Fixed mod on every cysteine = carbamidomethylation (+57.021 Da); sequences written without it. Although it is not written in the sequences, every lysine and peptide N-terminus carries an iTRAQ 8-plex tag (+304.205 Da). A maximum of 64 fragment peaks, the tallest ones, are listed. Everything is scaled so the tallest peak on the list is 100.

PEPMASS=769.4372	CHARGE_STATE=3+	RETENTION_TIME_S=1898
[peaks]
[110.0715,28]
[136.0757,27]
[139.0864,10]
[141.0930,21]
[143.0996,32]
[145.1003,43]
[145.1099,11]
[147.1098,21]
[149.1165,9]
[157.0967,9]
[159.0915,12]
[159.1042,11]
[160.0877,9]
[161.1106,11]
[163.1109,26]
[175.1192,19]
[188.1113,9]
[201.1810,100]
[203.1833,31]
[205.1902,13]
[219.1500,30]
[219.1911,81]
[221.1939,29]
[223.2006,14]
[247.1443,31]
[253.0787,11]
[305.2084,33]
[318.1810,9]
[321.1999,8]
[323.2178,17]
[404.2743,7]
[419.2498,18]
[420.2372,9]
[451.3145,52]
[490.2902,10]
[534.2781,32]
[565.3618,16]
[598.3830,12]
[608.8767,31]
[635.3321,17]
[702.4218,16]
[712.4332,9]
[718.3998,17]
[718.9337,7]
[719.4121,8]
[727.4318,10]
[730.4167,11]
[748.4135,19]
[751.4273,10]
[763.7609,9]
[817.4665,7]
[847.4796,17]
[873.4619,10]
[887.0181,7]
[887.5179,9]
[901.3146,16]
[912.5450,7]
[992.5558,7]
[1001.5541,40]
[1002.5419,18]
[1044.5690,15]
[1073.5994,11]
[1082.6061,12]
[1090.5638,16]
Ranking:
  NDTLVGADGKEFK (0.99)
Molecular formula: C81[13C]21H168N25[15N]3O31
Theoretical neutral mass: 2305.3046 Da
Precursor mass error: -6.4 ppm
Explained intensity: 21%
From protein: aconitate hydratase (C7M84_009136, A0A423UAG5)
Taxon: Penaeus vannamei
Peak identities:
- 451.31: y1
- 598.38: y2
- 727.43: y3
- 608.88: y5++
- 730.42: y8++
- 887.02: y11++
- 419.25: b1
- 534.28: b2
- 635.33: b3
- 748.41: b4
- 847.48: b5
- 1090.56: b8
- 763.76: precursor-NH3+++
- 887.52: y11++ isotope

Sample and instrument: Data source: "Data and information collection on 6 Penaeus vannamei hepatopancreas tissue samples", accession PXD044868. Species of origin: Penaeus vannamei. Conditions of this sample: material: hepatopancreas; treatment: white spot syndrome virus infection; time: 12 h post infection. Protease for the digest: trypsin. MS used: Q Exactive HF.